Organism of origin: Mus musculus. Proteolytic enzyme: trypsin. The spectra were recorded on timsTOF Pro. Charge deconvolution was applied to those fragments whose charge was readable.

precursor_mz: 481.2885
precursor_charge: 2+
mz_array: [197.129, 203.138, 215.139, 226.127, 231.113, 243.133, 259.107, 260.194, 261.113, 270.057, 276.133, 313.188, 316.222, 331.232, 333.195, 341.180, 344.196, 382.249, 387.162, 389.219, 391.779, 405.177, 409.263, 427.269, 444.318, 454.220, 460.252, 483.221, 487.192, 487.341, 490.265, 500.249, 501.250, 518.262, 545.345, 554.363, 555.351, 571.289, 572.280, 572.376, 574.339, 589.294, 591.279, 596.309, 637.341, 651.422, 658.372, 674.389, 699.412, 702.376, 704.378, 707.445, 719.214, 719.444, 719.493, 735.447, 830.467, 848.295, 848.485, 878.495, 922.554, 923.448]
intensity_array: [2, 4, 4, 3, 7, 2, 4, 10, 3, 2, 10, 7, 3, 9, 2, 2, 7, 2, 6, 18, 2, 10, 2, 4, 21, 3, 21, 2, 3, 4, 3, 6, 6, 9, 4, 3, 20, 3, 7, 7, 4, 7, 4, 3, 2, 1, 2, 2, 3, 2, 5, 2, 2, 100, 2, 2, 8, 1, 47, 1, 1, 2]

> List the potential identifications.
LEFQLALK - 0.99

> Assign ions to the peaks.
{"719.44": "y6", "848.49": "y7", "460.25": "internal FQLA", "444.32": "y4", "555.35": "y5-NH3", "389.22": "internal FQL", "405.18": "internal EFQ", "260.19": "y2", "276.13": "internal FQ", "331.23": "y3", "518.26": "b4", "830.47": "y7-H2O", "572.38": "y5", "313.19": "internal QLA", "500.25": "b4-H2O", "215.14": "a2", "490.27": "a4", "243.13": "b2", "702.38": "b6", "674.39": "a6"}